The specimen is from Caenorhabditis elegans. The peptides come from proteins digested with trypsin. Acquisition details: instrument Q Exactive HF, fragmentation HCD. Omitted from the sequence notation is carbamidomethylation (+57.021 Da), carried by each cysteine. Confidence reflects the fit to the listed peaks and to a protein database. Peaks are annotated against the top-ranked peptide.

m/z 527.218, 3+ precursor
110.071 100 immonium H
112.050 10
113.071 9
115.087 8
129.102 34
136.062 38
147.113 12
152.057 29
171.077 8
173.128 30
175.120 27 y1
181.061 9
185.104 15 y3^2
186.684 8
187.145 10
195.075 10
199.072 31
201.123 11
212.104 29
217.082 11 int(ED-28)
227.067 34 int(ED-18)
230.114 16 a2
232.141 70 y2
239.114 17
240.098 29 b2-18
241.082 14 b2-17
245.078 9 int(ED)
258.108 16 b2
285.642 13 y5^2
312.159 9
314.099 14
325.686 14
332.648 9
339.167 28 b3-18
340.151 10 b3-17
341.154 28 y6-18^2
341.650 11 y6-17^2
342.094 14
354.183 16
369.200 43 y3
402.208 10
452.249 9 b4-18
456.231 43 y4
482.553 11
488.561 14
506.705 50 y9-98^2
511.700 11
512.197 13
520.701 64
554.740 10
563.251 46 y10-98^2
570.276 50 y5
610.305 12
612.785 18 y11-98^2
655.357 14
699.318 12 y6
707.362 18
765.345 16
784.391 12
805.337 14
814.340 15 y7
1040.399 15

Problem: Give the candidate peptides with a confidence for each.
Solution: QEVLS(ph)EDENSHGR
P(correct): 0.99

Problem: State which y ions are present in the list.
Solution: y1, y2, y3, y4, y5, y6 and y7.

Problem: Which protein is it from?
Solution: CBF1-interacting co-repressor CIR N-terminal domain-containing protein (cir-1, G5EBE3), residues 343 to 355.

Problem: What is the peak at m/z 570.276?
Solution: That peak, m/z 570.276, is y5: the last 5 residues (NSHGR), charge 1+.

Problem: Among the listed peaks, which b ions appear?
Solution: b2.